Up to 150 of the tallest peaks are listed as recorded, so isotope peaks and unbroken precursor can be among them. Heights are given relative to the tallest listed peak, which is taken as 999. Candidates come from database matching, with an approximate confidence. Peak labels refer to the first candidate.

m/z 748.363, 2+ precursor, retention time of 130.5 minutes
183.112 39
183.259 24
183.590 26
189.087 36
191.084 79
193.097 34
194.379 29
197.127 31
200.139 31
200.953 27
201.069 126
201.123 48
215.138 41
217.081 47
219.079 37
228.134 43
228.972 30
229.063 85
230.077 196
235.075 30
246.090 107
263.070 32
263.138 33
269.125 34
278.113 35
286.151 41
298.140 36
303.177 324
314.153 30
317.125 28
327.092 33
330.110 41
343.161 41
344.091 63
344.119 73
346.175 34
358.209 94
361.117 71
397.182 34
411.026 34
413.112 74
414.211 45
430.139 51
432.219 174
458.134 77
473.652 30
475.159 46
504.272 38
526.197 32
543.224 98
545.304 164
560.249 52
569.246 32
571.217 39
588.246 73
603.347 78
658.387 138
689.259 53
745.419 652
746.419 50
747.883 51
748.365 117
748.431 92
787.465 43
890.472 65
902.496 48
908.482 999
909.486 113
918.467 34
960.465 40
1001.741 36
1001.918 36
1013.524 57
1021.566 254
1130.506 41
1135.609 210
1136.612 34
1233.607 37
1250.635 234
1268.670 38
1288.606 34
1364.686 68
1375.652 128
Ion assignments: y2 +QR (303.177); y3 +E (432.219); y4 +I (545.304); y5 +L (658.387); y6 +S (745.419); y7 +Y (908.482); y8 +L (1021.566); y9 +N (1135.609); y10 +D (1250.635); y11 +N (1364.686); b2 +MN (246.090); b3 +D (361.117); b4 +N (475.159); b5 +L (588.246); y2-17 (286.151); y3-18 (414.211); y7-18 (890.472); y10-17 (1233.607); b2-17 (229.063); b3-17 (344.091); b4-17 (458.134); b5-17 (571.217); a5 (560.249); parent^2 (748.365); int SL-18 (183.112); int NL-28 (200.139); int SL (201.123); int NL (228.134); int ND (230.077); int DNL (343.161); int NDN (344.119); y6 M+1 (746.419); y7 M+1 (909.486); y9 M+1 (1136.612)
Possible sequences:
  MNDNLYSLIEQR	0.99
Molecular formula: C63H102N18O22S; Monoisotopic mass: 1494.7137 Da; Intensity explained: 68%; Cleavages seen: 10 of 11; From protein: Methionine synthase (metH, Q8KBD1); Precursor neutral mass: 1494.711 Da

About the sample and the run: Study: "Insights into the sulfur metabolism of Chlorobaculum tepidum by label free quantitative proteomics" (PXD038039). Taxonomy: Chlorobaculum tepidum TLS. Recorded for this sample: material: whole cell lysate; time: 20 hours post incubation. Proteolysis: trypsin. Fragmentation = HCD.